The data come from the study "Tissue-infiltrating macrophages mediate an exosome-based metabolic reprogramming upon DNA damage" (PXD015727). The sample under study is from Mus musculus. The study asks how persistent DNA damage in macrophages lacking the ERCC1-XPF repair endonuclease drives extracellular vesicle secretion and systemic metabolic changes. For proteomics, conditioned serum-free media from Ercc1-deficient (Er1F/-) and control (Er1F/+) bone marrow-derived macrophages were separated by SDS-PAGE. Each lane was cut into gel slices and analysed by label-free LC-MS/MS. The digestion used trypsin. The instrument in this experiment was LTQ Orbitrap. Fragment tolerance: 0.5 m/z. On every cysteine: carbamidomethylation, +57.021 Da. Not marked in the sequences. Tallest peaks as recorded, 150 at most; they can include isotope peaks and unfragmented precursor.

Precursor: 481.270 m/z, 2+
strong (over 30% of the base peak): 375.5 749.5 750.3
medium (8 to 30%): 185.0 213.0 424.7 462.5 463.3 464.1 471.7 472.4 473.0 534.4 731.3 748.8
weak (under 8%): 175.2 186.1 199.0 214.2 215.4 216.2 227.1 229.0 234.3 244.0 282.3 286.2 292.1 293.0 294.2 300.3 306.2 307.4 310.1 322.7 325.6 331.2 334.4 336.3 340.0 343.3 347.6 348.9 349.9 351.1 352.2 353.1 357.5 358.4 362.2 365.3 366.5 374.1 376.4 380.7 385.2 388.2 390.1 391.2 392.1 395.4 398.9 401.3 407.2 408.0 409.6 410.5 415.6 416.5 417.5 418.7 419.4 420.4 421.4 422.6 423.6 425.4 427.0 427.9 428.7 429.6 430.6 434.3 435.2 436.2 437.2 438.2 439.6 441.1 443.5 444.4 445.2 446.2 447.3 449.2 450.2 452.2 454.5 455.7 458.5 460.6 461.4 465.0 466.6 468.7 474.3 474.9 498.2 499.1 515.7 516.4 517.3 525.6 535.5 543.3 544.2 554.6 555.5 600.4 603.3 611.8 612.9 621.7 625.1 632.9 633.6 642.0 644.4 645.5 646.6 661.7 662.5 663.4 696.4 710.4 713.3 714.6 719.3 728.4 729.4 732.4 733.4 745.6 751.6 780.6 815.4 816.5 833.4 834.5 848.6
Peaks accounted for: {"216.2": "y_2-H2O", "234.3": "y_2", "300.3": "b_3", "375.5": "y_7²⁺", "419.4": "y_4", "420.4": "y_4 13C", "424.7": "y_8²⁺", "472.4": "parent-H2O²⁺", "516.4": "y_5-H2O", "534.4": "y_5", "535.5": "y_5 13C", "645.5": "y_6-NH3", "646.6": "y_6-NH3 13C", "662.5": "y_6", "663.4": "y_6 13C", "749.5": "y_7", "750.3": "y_7 13C", "815.4": "b_8", "848.6": "y_8"}
Plausible peptides:
- LVSQDGKSK, probability 0.99
Formula: C40H72N12O15
Calculated mass: 960.5240 Da
Bonds covered: 7 of 8
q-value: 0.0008
Taxon: Mus musculus
Order taken from the database: G6-K7